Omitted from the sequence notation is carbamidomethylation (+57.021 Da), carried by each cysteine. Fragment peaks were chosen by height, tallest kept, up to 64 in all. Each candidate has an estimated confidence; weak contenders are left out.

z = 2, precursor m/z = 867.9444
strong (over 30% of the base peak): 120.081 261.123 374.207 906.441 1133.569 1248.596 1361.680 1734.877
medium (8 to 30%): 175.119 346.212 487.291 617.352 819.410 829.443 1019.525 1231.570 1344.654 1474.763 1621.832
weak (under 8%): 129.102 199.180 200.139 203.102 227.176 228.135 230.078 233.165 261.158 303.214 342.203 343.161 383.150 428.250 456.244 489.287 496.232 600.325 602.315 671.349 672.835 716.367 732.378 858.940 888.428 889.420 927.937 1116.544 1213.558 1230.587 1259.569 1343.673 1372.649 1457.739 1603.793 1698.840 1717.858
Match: (ac)-AFLIDNLSSDQWKR [almost certain]
Mods: acetylation on the N-terminus | Bond coverage: 12 of 13 | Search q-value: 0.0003 | From protein: Uncharacterized protein (NEMVEDRAFT_v1g243872, A7SA07) | Observed mass: 1733.874 Da
Fragment annotation: y1 (175.119) | y2 (303.214) | y4 (617.352) | y5 (732.378) | y6 (819.410) | y7 (906.441) | y8 (1019.525) | y9 (1133.569) | y10 (1248.596) | y11 (1361.680) | y12 (1474.763) | y13 (1621.832) | b2 (261.123) | b3 (374.207) | b4 (487.291) | b5 (602.315) | b6 (716.367) | b7 (829.443) | y4-NH3 (600.325) | y7-H2O (888.428) | y7-NH3 (889.420) | y9-NH3 (1116.544) | y10-H2O (1230.587) | y10-NH3 (1231.570) | y11-H2O (1343.673) | y11-NH3 (1344.654) | y11-NH3(2+) (672.835) | y12-NH3 (1457.739) | a3 (346.212) | prec-H2O(2+) (858.940) | prec (1734.877) | int. LI-CO (199.180) | int. NL-CO (200.139) | int. LI (227.176) | int. NL (228.135) | int. DN (230.078) | int. FL-CO (233.165) | int. FL (261.158) | int. LID (342.203) | int. IDN (343.161) | int. LIDN (456.244) | Imm-F (120.081)

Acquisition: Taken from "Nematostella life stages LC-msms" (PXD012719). The specimen is from Nematostella vectensis. The protease used was trypsin. The instrument was Q Exactive. Fragments with a clear isotope pattern were recalculated as singly charged ions.